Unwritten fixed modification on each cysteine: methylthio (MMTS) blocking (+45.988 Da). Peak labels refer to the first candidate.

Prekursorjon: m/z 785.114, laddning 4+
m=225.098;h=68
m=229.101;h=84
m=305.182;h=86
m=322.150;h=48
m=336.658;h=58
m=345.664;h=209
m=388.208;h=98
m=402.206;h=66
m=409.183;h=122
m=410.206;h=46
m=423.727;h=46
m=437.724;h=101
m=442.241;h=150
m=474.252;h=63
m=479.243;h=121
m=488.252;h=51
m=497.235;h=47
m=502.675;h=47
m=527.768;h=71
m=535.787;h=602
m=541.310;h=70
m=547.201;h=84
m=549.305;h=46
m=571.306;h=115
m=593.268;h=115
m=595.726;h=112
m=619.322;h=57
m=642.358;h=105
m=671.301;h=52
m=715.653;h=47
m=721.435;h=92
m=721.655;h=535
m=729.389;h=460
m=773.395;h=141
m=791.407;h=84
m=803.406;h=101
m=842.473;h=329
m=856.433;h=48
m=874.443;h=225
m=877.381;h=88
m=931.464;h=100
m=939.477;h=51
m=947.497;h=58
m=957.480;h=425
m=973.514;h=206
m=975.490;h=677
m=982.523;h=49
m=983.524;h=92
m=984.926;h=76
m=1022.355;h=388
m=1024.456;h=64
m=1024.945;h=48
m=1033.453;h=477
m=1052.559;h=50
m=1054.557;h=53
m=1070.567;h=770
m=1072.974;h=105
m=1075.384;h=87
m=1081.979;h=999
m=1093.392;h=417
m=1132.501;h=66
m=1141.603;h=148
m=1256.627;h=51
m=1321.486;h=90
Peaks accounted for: 305.182 [y(3) +SAK], 442.241 [y(4) +H], 541.310 [y(5) +V], 642.358 [y(6) +T], 729.389 [y(7) +S], 842.473 [y(8) +L], 973.514 [y(9) +M], 1070.567 [y(10) +P], 535.787 [y(10)++], 1141.603 [y(11) +A], 571.306 [y(11)++], 877.381 [y(17)++], 984.926 [y(19)++ +SQ], 1033.453 [y(20)++ +P], 1081.979 [y(21)++ +P], 721.655 [y(21)+++], 1132.501 [y(22)++ +T], 322.150 [b(3) +SPH], 409.183 [b(4) +S], 593.268 [b(6) +PS], 345.664 [b(7)++ +P], 803.406 [b(8) +I], 402.206 [b(8)++], 874.443 [b(9) +A], 437.724 [b(9)++], 975.490 [b(10) +T], 488.252 [b(10)++], 1256.627 [b(13) +PPS], 1052.559 [y(10)-H2O], 1024.456 [y(20)-H2O++], 1024.945 [y(20)-NH3++], 1072.974 [y(21)-H2O++], 336.658 [b(7)-H2O++], 856.433 [b(9)-H2O], 957.480 [b(10)-H2O], 479.243 [b(10)-H2O++], 527.768 [b(11)-H2O++], 947.497 [a(10)], 225.098 [internal-HS], 229.101 [internal-PM], 410.206 [internal-PPSQ], 497.235 [internal-PPSQS]
Top candidate: SPHSPSPIATPPSQSSSCSDAPMLSTVHSAK
Certainty: confident, 99%
Modifications: only the fixed ones | Chemical formula: C130H209N37O47S3 | Theoretical neutral mass: 3136.4264 Da | Share of listed intensity explained: 78% | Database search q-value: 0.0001 | Organism: Mus musculus

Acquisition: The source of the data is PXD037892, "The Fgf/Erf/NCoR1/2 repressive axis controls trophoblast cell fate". The origin of the sample is Mus musculus. Sample conditions: strain: TSGFP trophoblast stem cell line; material: trophoblast stem cells; genotype: Tbl1x-3xFlag overexpression; treatment: PD0325901; dose: 3 µM; extract: anti-FLAG co-immunoprecipitation of nuclear extract, on-bead digest; method: Q Exactive HF. Proteolytic enzyme: trypsin. Acquired with HCD fragmentation.